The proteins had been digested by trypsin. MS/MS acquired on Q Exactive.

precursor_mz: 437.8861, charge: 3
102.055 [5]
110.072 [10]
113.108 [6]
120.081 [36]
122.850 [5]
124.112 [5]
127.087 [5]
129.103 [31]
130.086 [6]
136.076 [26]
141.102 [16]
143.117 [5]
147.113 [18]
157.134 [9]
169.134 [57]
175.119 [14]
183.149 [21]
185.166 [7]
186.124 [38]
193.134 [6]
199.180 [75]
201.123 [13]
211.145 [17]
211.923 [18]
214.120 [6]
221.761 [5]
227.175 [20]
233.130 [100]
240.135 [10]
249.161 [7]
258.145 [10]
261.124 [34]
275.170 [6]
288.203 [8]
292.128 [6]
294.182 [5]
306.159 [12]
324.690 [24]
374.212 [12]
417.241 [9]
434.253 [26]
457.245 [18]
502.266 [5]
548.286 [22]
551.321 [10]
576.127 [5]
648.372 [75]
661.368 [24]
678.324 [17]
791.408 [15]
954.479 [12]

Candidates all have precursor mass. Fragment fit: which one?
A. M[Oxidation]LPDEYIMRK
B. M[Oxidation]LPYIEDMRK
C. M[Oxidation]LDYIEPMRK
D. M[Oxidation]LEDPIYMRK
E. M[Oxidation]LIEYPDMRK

B
The counts of b and y ions that match are 4 for A, 6 for B, 3 for C, 3 for D and 4 for E.

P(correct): 0.99
Ions assigned: 102.055 (immonium E) | 129.103 (y1-H2O) | 130.086 (y1-NH3) | 136.076 (immonium Y) | 147.113 (y1) | 233.130 (a2) | 261.124 (b2) | 294.182 (b3-CH4SO) | 434.253 (y3) | 457.245 (b4-CH4SO) | 678.324 (y5) | 791.408 (y6) | 954.479 (y7)